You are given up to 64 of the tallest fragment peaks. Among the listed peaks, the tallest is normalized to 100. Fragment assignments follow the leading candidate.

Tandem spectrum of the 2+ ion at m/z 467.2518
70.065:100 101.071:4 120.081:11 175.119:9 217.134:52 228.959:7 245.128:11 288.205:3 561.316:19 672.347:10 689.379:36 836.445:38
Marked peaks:
y1 +R 175.119
y2 +L 288.205
y4 +C[Carbamidomethyl]L 561.316
y5 +Q 689.379
y6 +F 836.445
b2 +PF 245.128
y5-NH3 672.347
a2 217.134
immonium P 70.065
immonium Q 101.071
immonium F 120.081
What it could be:
- PFQC[Carbamidomethyl]LLR: 99%
Mods: carbamidomethylation on C4 | Molecular formula: C42H68N12O10S | Error: -1.2 ppm | Backbone bonds with an ion: 5 of 6 | Source protein: Pyruvate carboxylase 1 (pyc-1, O17732) | Species: Caenorhabditis elegans | Neutral mass: 932.489 Da

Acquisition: The material is from Caenorhabditis elegans. The sample: material: whole animals, neuronal proteins labelled by TurboID; genotype: pkc-1(nj3) loss of function; pan-neuronal TurboID; time: young adult; extract: streptavidin-enriched proteins, total peptides. Digestion: trypsin. Mass spectrometer: Q Exactive HF. Fragmentation method: HCD.